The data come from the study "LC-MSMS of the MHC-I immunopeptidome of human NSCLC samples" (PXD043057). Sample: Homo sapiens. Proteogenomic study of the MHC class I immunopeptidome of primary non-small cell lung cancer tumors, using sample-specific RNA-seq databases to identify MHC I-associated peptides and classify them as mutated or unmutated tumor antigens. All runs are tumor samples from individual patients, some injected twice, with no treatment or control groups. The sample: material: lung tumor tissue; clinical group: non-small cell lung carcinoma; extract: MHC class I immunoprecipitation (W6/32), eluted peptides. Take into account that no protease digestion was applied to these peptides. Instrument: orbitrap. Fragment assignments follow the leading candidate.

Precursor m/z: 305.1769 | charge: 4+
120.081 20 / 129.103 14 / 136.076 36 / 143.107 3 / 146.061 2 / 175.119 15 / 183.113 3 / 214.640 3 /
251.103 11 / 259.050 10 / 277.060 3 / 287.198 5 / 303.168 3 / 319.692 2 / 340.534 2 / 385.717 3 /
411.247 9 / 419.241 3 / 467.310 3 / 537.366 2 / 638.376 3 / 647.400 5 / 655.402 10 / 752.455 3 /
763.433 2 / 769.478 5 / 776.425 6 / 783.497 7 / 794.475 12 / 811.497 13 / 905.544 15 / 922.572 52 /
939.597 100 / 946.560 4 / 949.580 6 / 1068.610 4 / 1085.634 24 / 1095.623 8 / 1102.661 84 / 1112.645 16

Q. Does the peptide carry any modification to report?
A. No reportable modification.

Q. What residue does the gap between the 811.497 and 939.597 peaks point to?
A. For a gap of 128.100, the match is lysine (K), with residue mass 128.095.

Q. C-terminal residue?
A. Arginine (R).

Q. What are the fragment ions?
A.
175.119,y1 +R
214.640,y3(2+) +PR
655.402,y5 +NL
811.497,y6 +R
939.597,y7 +K
1102.661,y8 +Y
411.247,y3-NH3
638.376,y5-NH3
319.692,y5-NH3(2+)
794.475,y6-NH3
922.572,y7-NH3
1085.634,y8-NH3
251.103,a2
136.076,imm Y

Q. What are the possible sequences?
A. DYKRNLPRR [99%]